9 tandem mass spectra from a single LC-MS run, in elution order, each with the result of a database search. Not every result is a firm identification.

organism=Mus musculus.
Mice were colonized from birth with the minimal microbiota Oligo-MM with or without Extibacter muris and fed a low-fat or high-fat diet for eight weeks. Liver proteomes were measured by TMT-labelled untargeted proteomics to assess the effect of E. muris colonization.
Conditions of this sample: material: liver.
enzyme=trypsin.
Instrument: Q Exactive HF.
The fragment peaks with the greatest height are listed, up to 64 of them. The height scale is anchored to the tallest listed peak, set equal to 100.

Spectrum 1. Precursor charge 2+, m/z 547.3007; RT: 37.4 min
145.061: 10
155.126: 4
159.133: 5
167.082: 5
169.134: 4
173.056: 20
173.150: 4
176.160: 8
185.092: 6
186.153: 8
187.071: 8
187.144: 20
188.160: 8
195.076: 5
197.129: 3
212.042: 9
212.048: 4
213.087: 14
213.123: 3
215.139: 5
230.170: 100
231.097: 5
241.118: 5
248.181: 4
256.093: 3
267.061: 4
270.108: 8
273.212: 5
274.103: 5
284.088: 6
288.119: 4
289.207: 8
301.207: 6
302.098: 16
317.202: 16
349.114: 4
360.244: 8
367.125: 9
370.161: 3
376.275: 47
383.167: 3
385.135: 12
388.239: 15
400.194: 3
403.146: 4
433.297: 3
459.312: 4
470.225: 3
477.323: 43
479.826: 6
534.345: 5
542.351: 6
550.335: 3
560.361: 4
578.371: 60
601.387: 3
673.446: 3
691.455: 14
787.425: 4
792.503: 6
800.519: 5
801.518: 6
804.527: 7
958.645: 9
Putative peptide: DGETLTTK[TMT6plex]
How sure: 99%
Bonds covered: 6 of 7
Species: Mus musculus
Order taken from the database: D1-G2
Peaks accounted for: y(1) 376.275; y(2) 477.323; y(3) 578.371; y(4) 691.455; y(5) 792.503; b(2) 173.056; b(3) 302.098; b(4) 403.146; y(2)-H2O 459.312; y(3)-H2O 560.361; y(4)-H2O 673.446; y(5)-NH3(2+) 388.239; b(3)-H2O 284.088; b(4)-H2O 385.135; a(2) 145.061; a(3) 274.103; int. GE 187.071; int. TL-CO 187.144; int. TL-H2O 197.129; int. ET-H2O 213.087; int. TL 215.139; int. ET 231.097; int. GET-H2O 270.108; int. GET 288.119; cleaved tag 230.170

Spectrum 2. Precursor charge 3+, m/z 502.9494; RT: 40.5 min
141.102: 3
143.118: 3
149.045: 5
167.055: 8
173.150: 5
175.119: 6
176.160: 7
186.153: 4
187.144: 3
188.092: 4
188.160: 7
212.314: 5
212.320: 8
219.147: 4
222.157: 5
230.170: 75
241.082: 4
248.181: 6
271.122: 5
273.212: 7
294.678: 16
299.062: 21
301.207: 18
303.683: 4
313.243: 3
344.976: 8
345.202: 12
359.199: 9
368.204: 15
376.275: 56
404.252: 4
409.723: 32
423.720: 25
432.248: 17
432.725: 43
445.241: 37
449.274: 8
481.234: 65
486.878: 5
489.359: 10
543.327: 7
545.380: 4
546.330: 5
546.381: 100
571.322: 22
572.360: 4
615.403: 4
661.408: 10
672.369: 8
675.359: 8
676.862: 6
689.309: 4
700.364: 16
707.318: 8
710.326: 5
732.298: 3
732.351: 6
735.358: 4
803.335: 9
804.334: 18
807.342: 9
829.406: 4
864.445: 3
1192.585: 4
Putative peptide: [TMT6plex]-AMREEN[Deamidated]GLK[TMT6plex]
How sure: 99%
Bonds covered: 8 of 8
Order taken from the database: none
Peaks accounted for: y(1) 376.275; y(2) 489.359; y(3) 546.381; y(4) 661.408; b(1) 301.207; b(2) 432.248; b(3)(2+) 294.678; b(4)(2+) 359.199; b(5)(2+) 423.720; b(6)(2+) 481.234; b(3)-NH3 571.322; b(4)-NH3 700.364; b(5)-NH3 829.406; a(1) 273.212; a(2) 404.252; cleaved tag 230.170

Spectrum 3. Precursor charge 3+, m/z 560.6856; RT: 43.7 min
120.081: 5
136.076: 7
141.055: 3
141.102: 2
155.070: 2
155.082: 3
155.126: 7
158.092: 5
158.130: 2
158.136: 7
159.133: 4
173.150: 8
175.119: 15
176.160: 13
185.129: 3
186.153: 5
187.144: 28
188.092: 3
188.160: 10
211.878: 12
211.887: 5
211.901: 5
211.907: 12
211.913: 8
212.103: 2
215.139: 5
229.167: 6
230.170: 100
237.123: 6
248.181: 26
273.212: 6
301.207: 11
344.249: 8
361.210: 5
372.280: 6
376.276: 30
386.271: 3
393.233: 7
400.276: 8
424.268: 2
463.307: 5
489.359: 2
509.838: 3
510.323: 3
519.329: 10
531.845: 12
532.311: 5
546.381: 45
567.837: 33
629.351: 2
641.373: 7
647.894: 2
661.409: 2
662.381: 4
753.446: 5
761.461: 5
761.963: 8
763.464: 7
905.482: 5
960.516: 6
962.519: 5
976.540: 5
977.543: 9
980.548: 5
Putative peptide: [TMT6plex]-RFEK[TMT6plex]N[Deamidated]GIK[TMT6plex]
How sure: 99%
Bonds covered: 6 of 7
Species: Mus musculus
Order taken from the database: F2-E3
Peaks accounted for: y(1) 376.276; y(2) 489.359; y(3) 546.381; y(4) 661.409; y(5)(2+) 509.838; y(7)(2+) 647.894; b(1) 386.271; b(3) 662.381; b(4)(2+) 510.323; b(5)(2+) 567.837; F immonium 120.081; cleaved tag 230.170

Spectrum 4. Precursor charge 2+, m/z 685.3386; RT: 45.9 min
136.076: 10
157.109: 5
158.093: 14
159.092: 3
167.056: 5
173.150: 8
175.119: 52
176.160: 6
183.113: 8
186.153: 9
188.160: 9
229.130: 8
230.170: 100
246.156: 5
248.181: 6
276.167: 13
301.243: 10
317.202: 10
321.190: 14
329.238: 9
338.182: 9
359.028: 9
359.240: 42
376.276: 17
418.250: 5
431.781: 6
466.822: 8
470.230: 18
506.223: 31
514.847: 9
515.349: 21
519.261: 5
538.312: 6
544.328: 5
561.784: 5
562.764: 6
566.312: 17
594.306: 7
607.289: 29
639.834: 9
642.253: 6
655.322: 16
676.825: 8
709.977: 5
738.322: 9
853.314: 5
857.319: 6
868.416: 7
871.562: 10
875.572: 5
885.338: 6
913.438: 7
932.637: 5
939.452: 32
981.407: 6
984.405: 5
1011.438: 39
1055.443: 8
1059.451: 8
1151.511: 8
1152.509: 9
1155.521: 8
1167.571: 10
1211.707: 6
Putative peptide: [TMT6plex]-VNEAAC[Carbamidomethyl]DIAR, carrying a sodium ion in place of a proton (+21.982 Da) at an undetermined site
How sure: 90%
Peaks accounted for: y(1) 175.119; y(2) 246.156; y(3) 359.240; b(1) 329.238; b(3) 594.306; b(7) 1011.438; y(1)-H2O 157.109; y(1)-NH3 158.093; y(2)-NH3 229.130; a(1) 301.243; a(3) 566.312; precursor-NH3(2+) 676.825; cleaved tag 230.170

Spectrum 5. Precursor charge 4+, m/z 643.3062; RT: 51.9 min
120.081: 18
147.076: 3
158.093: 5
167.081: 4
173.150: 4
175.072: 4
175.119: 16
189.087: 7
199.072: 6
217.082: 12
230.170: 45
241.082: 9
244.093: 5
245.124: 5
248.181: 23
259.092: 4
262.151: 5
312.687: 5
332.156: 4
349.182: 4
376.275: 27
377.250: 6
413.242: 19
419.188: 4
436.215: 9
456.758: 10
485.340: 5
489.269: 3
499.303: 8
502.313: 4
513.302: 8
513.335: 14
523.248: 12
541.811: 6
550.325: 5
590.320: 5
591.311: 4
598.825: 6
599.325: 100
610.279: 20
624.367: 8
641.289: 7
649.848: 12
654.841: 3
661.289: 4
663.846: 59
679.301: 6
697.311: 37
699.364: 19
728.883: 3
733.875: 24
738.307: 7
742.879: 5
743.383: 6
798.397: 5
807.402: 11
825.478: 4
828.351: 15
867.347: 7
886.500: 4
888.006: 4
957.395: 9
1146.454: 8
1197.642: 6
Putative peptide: [TMT6plex]-VRPQDSIGDEASEEMSSSSSSR
How sure: 90%
Bonds covered: 18 of 21
Species: Mus musculus
Order taken from the database: V1-R2, P3-D5
Peaks accounted for: y(1) 175.119; y(2) 262.151; y(3) 349.182; y(4) 436.215; y(5) 523.248; y(6) 610.279; y(7) 697.311; y(8) 828.351; y(9) 957.395; b(2) 485.340; b(5) 825.478; b(5)(2+) 413.242; b(6)(2+) 456.758; b(7)(2+) 513.302; b(8)(2+) 541.811; b(9) 1197.642; b(9)(2+) 599.325; b(10)(2+) 663.846; b(11)(2+) 699.364; b(12)(2+) 742.879; b(13)(2+) 807.402; y(1)-NH3 158.093; y(2)-NH3 245.124; y(3)-NH3 332.156; y(4)-NH3 419.188; y(7)-H2O 679.301; b(9)-H2O(2+) 590.320; b(10)-H2O(2+) 654.841; b(12)-H2O(2+) 733.875; b(13)-H2O(2+) 798.397; int. SS-CO 147.076; int. SS 175.072; int. SE-CO 189.087; int. SE-H2O 199.072; int. SE 217.082; int. EE-H2O 241.082; int. QD 244.093; int. EE 259.092; cleaved tag 230.170; b(12)(2+) 13C 743.383

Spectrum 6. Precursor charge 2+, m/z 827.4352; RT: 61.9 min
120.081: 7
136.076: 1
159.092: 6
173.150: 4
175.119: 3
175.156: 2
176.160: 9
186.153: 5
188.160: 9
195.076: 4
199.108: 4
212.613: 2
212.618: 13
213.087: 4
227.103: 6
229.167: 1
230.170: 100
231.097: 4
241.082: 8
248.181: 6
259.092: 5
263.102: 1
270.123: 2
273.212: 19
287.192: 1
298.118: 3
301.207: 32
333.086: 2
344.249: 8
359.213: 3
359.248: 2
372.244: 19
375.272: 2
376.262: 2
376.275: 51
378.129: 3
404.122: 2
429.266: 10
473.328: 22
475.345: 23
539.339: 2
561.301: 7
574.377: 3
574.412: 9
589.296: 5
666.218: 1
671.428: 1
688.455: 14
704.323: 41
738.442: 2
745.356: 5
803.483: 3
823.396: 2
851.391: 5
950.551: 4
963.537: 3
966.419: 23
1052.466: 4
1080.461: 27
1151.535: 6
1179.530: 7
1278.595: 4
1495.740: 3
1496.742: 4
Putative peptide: [TMT6plex]-AAGC[Carbamidomethyl]DFN[Deamidated]NVVK[TMT6plex]
How sure: 99%
Bonds covered: 10 of 10
Species: Mus musculus
Order taken from the database: none
Peaks accounted for: y(1) 376.275; y(2) 475.345; y(3) 574.412; y(4) 688.455; y(5) 803.483; y(6) 950.551; b(1) 301.207; b(2) 372.244; b(3) 429.266; b(4) 589.296; b(5) 704.323; b(6) 851.391; b(7) 966.419; b(8) 1080.461; b(9) 1179.530; b(10) 1278.595; y(1)-NH3 359.248; y(4)-NH3 671.428; a(1) 273.212; a(2) 344.249; a(4) 561.301; a(6) 823.396; a(8) 1052.466; a(9) 1151.535; int. DF 263.102; int. GC[Carbamidomethyl]D 333.086; int. DFN[Deamidated] 378.129; int. AGC[Carbamidomethyl]D 404.122; F immonium 120.081; cleaved tag 230.170

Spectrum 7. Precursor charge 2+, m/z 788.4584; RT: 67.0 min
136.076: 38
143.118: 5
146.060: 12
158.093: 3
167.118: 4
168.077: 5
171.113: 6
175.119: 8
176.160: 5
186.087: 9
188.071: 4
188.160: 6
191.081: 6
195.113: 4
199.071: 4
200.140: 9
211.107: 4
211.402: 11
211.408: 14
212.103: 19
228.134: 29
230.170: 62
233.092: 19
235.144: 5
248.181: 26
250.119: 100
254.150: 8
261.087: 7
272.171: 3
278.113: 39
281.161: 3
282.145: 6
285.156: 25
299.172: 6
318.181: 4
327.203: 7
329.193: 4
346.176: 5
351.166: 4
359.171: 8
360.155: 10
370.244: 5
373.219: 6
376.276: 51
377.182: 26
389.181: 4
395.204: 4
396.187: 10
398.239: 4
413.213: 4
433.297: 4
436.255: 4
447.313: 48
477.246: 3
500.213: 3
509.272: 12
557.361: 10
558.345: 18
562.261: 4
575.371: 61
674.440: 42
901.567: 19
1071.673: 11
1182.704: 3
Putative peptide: NYVQGINLVQAK[TMT6plex]
How sure: 99%
Bonds covered: 9 of 11
Species: Mus musculus
Order taken from the database: N1-Y2, N7-L8
Peaks accounted for: y(1) 376.276; y(2) 447.313; y(3) 575.371; y(4) 674.440; y(6) 901.567; y(8) 1071.673; b(2) 278.113; b(3) 377.182; b(5) 562.261; y(3)-H2O 557.361; y(3)-NH3 558.345; y(9)-NH3 1182.704; b(2)-NH3 261.087; b(3)-H2O 359.171; b(3)-NH3 360.155; a(2) 250.119; int. GI-CO 143.118; int. QG-CO 158.093; int. GI 171.113; int. QG 186.087; int. VQ-CO 200.140; int. VQ 228.134; int. VQG 285.156; int. QGI 299.172; int. NLV 327.203; int. VQGI 398.239; int. QGIN 413.213; Y immonium 136.076; cleaved tag 230.170

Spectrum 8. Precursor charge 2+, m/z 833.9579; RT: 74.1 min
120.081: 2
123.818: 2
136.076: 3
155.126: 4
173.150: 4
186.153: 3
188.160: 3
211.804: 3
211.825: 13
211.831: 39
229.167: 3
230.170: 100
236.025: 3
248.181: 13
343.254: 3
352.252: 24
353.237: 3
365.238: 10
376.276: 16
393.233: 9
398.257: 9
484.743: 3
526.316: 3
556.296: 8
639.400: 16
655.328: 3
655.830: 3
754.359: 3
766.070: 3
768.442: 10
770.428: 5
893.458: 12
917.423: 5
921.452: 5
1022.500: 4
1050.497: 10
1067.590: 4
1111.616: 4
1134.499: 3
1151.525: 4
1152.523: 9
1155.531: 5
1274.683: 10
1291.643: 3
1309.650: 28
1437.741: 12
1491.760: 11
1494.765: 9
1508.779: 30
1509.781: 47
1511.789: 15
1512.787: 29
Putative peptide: [TMT6plex]-YYTLEEIQK[TMT6plex] with a sodium ion in place of a proton (+21.982 Da) (unlocalised)
How sure: 40%
Peaks accounted for: y(1) 376.276; y(7) 1111.616; y(8) 1274.683; b(1) 393.233; b(2) 556.296; b(4) 770.428; b(5) 921.452; b(6) 1050.497; b(8) 1291.643; a(1) 365.238; a(5) 893.458; a(6) 1022.500; Y immonium 136.076; cleaved tag 230.170

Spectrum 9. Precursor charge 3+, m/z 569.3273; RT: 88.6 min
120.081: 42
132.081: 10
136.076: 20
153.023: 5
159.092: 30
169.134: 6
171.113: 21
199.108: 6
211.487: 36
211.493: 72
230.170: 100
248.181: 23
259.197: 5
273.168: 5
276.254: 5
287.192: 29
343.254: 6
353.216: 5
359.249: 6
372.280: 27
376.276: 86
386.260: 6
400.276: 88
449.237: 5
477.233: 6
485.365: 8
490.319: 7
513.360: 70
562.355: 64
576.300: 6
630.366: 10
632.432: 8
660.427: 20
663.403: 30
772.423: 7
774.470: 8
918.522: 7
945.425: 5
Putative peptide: [TMT6plex]-GIIFNN[Deamidated]GPTWK[TMT6plex]
How sure: 90%
Bonds covered: 8 of 10
Species: Mus musculus
Order taken from the database: N6-P8
Peaks accounted for: y(1) 376.276; y(2) 562.355; y(3) 663.403; b(1) 287.192; b(2) 400.276; b(3) 513.360; b(4) 660.427; b(5) 774.470; y(1)-NH3 359.249; y(2)-NH3(2+) 273.168; a(1) 259.197; a(2) 372.280; a(3) 485.365; a(4) 632.432; int. PT-CO 171.113; int. PT 199.108; F immonium 120.081; W immonium 159.092; cleaved tag 230.170